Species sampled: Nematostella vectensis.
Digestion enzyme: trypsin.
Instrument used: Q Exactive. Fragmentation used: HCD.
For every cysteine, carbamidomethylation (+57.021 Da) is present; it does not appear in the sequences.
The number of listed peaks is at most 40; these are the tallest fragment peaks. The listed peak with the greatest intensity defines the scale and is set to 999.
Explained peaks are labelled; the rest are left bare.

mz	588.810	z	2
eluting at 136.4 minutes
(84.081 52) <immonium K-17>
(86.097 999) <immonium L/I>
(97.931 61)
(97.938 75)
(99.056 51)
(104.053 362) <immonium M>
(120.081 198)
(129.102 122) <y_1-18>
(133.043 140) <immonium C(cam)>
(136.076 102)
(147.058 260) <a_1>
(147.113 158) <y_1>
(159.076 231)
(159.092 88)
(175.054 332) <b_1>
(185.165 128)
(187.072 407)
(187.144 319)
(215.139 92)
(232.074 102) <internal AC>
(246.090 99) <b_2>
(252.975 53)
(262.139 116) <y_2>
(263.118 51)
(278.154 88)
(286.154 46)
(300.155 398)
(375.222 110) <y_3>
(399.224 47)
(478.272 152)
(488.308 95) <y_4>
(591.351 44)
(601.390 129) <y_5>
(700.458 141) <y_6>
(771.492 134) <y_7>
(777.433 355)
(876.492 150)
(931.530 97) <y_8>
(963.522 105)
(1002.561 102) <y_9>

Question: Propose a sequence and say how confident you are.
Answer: (+43.01)-MACAVLLLDK (90%)

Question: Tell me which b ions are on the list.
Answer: b1 and b2.

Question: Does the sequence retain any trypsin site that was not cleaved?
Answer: Missed cleavages: none.

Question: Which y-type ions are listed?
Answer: y1, y2, y3, y4, y5, y6, y7, y8 and y9.